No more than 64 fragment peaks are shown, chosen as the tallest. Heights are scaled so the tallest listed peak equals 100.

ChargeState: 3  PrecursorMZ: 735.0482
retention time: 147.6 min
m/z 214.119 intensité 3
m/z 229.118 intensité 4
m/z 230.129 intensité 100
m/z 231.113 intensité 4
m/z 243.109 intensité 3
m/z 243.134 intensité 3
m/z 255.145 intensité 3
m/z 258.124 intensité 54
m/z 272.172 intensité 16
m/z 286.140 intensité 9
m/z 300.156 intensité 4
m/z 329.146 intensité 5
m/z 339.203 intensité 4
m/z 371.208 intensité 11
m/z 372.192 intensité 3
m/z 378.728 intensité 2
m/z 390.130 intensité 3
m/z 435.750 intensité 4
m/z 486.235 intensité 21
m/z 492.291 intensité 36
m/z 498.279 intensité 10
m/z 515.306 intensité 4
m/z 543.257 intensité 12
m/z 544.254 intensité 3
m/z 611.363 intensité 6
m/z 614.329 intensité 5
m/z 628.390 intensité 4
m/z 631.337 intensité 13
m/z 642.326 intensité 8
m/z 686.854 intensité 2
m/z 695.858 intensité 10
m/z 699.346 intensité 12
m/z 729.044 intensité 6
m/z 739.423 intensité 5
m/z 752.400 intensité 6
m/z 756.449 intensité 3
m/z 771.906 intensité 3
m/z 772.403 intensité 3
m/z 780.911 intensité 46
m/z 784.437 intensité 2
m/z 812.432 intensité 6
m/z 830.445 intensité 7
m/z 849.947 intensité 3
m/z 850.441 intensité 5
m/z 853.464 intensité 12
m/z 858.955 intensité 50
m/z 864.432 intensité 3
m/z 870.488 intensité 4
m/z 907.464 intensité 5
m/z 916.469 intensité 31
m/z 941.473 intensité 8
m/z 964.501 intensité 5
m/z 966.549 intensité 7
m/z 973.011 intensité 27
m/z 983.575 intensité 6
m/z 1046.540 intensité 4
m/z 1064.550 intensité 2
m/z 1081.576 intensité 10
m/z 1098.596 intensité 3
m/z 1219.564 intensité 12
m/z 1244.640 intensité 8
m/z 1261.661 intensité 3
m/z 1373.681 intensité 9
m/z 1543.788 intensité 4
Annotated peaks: [(272.172, "y2"), (515.306, "y4"), (628.390, "y5"), (756.449, "y6"), (378.728, "y6(2+)"), (870.488, "y7"), (435.750, "y7(2+)"), (983.575, "y8"), (492.291, "y8(2+)"), (1098.596, "y9"), (1261.661, "y10"), (631.337, "y10(2+)"), (695.858, "y11(2+)"), (752.400, "y12(2+)"), (780.911, "y13(2+)"), (830.445, "y14(2+)"), (858.955, "y15(2+)"), (916.469, "y16(2+)"), (973.011, "y17(2+)"), (1046.540, "y18(2+)"), (372.192, "b3"), (255.145, "y2-NH3"), (498.279, "y4-NH3"), (611.363, "y5-NH3"), (739.423, "y6-NH3"), (853.464, "y7-NH3"), (966.549, "y8-NH3"), (1081.576, "y9-NH3"), (1244.640, "y10-NH3"), (1373.681, "y11-NH3"), (686.854, "y11-H2O(2+)"), (1543.788, "y13-NH3"), (771.906, "y13-H2O(2+)"), (772.403, "y13-NH3(2+)"), (849.947, "y15-H2O(2+)"), (850.441, "y15-NH3(2+)"), (907.464, "y16-H2O(2+)"), (964.501, "y17-NH3(2+)"), (231.113, "a2"), (729.044, "prec-H2O(3+)"), (214.119, "GVG internal"), (229.118, "LD internal"), (243.109, "NQ internal"), (243.134, "IE internal"), (286.140, "LDG internal"), (300.156, "GIE internal"), (329.146, "DGVG internal")]
Match: [Gln->pyro-Glu]-QFLDGVGIEYDINQISRPR
ID confidence: probable
Elemental formula: C98H151N27O31
Monoisotopic mass: 2202.1069 Da
Explained intensity: 61%
Cleavages seen: 16 of 18
Organism: Chlorobaculum tepidum
Observed mass: 2202.123 Da

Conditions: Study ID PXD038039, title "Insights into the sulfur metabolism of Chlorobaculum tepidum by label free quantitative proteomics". organism=Chlorobaculum tepidum TLS. The sample: material: whole cell lysate; time: 20 hours post incubation. The digestion used trypsin. Tandem mass spectra were obtained by HCD.